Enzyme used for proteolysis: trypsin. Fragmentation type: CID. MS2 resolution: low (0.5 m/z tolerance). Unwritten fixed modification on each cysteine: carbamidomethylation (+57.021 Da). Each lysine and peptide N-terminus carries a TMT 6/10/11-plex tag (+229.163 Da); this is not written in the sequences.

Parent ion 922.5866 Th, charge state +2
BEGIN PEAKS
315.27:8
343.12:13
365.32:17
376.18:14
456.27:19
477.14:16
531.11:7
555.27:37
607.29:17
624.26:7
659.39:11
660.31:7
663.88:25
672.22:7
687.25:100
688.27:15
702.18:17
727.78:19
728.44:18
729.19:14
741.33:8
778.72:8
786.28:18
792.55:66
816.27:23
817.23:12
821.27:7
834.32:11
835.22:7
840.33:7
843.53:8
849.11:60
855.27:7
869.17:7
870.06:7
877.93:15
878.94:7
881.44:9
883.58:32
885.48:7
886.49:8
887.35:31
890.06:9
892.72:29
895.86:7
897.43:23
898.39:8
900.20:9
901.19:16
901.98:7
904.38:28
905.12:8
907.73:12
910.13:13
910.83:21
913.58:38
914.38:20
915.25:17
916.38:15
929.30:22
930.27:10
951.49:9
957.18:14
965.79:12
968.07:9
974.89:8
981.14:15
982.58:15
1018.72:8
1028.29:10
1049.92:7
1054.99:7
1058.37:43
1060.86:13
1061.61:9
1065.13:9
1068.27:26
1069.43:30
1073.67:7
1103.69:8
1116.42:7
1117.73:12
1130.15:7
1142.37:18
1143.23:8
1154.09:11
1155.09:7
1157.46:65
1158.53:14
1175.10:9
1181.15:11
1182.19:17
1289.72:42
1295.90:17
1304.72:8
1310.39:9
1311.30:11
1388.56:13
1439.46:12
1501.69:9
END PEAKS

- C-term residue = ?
  Lysine [K].

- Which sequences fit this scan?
  ILVFNIEVPITK
Probability correct: 0.99

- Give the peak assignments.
  y4 = 687.25, b8 = 1157.46, b7 = 1058.37, y9 = 1289.72, prec-H2O 2+ = 913.58, b3 = 555.27, b5 = 816.27, b6 = 929.30, b2 = 456.27, y5 = 786.28, y8 = 1142.37, b4 = 702.18, y2 = 477.14, y4 isotope = 688.27, y1 = 376.18, b8 isotope = 1158.53, y10 = 1388.56, b1 = 343.12, b5 isotope = 817.23, y7 = 1028.29, b6 isotope = 930.27, y11 = 1501.69, y8 isotope = 1143.23

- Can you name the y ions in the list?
  y1, y2, y4, y5, y7, y8, y9, y10 and y11.